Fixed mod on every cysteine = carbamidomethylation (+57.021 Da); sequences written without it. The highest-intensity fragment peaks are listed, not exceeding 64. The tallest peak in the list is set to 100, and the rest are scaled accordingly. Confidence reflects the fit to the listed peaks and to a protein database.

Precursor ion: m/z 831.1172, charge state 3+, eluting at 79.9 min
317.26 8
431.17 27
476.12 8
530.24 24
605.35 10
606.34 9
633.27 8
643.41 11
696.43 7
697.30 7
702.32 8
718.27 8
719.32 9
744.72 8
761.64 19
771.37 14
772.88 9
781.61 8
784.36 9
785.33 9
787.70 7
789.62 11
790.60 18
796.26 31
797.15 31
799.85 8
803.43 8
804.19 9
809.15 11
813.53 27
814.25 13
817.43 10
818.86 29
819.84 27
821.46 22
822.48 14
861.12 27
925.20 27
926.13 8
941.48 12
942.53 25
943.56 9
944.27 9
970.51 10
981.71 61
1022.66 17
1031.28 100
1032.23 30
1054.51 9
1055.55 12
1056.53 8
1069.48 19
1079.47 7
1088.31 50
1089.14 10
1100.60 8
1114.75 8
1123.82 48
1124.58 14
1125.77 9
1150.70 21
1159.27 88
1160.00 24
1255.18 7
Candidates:
1. RPSGIQQLLAAEQEAQQIVNAAR - very strong
Modified residues: none
Elemental formula: C105H179N35O35
Precursor error: -0.2 ppm
Explained intensity: 46%
Bonds covered: 10 of 22
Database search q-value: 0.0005
Observed mass: 2490.330 Da
Residues whose order the peaks leave open: R1-E12, A15-Q16
Ions assigned: 317.26 y3; 431.17 y4; 530.24 y5; 633.27 b12^2+; 643.41 y6; 697.30 b13^2+; 761.64 b14^2+; 771.37 y7; 861.12 b16^2+; 925.20 b17^2+; 970.51 y9; 981.71 b18^2+; 1031.28 b19^2+; 1088.31 b20^2+; 1114.75 b21-H2O^2+; 1123.82 b21^2+; 1159.27 b22^2+

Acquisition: Peptides were produced with trypsin as the protease. Dissociation method: CID. Fragment tolerance: 0.5 m/z.